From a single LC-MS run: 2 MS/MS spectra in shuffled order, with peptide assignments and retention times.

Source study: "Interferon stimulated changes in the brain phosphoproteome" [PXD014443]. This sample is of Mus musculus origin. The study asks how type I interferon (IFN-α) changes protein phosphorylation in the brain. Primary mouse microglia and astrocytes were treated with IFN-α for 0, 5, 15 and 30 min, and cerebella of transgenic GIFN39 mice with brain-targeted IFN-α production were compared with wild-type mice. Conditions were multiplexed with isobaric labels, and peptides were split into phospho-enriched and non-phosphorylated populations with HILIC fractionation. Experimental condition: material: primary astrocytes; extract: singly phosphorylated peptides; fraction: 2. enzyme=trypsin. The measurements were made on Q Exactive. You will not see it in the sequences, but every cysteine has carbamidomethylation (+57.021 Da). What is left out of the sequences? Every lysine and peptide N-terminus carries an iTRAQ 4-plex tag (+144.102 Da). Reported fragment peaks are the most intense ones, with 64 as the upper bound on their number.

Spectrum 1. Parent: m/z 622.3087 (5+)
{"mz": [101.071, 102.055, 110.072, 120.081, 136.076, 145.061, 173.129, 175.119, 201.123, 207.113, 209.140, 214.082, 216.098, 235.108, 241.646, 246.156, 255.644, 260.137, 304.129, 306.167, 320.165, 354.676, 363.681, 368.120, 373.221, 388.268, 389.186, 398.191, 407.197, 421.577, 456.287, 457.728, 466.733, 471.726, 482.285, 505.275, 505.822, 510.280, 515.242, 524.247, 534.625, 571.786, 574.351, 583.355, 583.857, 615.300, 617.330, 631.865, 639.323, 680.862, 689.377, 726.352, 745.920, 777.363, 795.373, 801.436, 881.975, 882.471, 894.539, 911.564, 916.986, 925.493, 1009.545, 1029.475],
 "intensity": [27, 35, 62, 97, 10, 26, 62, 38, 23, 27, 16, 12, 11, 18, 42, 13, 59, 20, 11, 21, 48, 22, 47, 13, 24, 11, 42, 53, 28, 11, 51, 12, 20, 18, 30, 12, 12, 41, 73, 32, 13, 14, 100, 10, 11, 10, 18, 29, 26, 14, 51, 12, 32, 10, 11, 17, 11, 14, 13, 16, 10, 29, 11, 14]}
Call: DLHESSFSLSGSQIDDHVPKRAS(ph)AR
Confidence in the match: 99%
Fragment matches: 574.351 = y9-H3PO4++ | 120.081 = F immonium | 515.242 = b8-H2O++ | 173.129 = internal SL-CO | 110.072 = H immonium | 255.644 = b3++ | 398.191 = b6-H2O++ | 456.287 = y7-H3PO4++ | 689.377 = y11-H3PO4++ | 320.165 = b4++ | 363.681 = b5++ | 510.280 = b3 | 175.119 = y1 | 102.055 = E immonium | 524.247 = b8++ | 745.920 = y12-H3PO4++ | 482.285 = a3 | 925.493 = y16-H3PO4++ | 631.865 = y10-H3PO4++ | 407.197 = b6++ | 101.071 = Q immonium | 207.113 = internal SF-CO | 639.323 = b4 | 145.061 = internal SG | 373.221 = b2 | 201.123 = internal SL | 354.676 = b5-H2O++ | 260.137 = b1 | 235.108 = internal SF | 471.726 = b7-H2O++ | 911.564 = y7-H3PO4 | 1029.475 = b8-H2O | 882.471 = y15-H3PO4++ isotope | 571.786 = b9-H2O++ | 368.120 = internal DDH | 246.156 = y2 | 505.275 = y7++ | 726.352 = b5 | 505.822 = y8-H3PO4++ | 795.373 = b6-H2O | 881.975 = y15-H3PO4++ | 1009.545 = y7 | 216.098 = internal SQ | 615.300 = b10-H2O++
Eluted at 89.0 min

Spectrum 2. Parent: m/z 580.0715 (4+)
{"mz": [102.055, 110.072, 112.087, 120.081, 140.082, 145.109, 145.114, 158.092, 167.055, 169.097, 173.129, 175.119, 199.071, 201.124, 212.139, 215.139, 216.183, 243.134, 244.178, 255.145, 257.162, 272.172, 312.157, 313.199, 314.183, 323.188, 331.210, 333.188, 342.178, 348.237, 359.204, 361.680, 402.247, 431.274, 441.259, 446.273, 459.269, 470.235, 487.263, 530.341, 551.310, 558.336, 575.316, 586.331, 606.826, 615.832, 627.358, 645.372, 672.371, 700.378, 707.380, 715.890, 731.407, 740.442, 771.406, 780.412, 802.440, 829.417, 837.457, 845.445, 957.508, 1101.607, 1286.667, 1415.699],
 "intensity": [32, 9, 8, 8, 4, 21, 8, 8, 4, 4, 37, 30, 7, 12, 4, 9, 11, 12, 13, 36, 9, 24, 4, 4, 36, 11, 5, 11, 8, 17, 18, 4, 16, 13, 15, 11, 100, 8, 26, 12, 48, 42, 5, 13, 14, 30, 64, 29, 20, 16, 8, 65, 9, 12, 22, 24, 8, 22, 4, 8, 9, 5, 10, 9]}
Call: VSQVSLESLEKENVQSPR
Confidence in the match: 99%
Fragment matches: 459.269 = b3 | 715.890 = y11++ | 627.358 = b5-H2O | 551.310 = y8++ | 558.336 = b4 | 173.129 = internal SL-CO | 255.145 = y2-NH3 | 102.055 = E immonium | 175.119 = y1 | 615.832 = y9++ | 645.372 = b5 | 487.263 = y4 | 272.172 = y2 | 780.412 = y12++ | 829.417 = y7 | 771.406 = y12-H2O++ | 145.109 = cleaved tag | 672.371 = y10++ | 359.204 = y3 | 402.247 = internal EK | 700.378 = y6 | 441.259 = b3-H2O | 606.826 = y9-H2O++ | 244.178 = b1 | 431.274 = a3 | 586.331 = y5 | 740.442 = b6-H2O | 243.134 = internal LE | 201.124 = internal SL | 530.341 = a4 | 216.183 = a1 | 957.508 = b8-NH3 | 215.139 = internal LE-CO | 112.087 = R-NH3 immonium | 342.178 = y3-NH3 | 158.092 = y1-NH3 | 707.380 = y11-NH3++ | 470.235 = y4-NH3 | 1101.607 = y8 | 331.210 = b2 | 313.199 = b2-H2O
Eluted at 106.2 min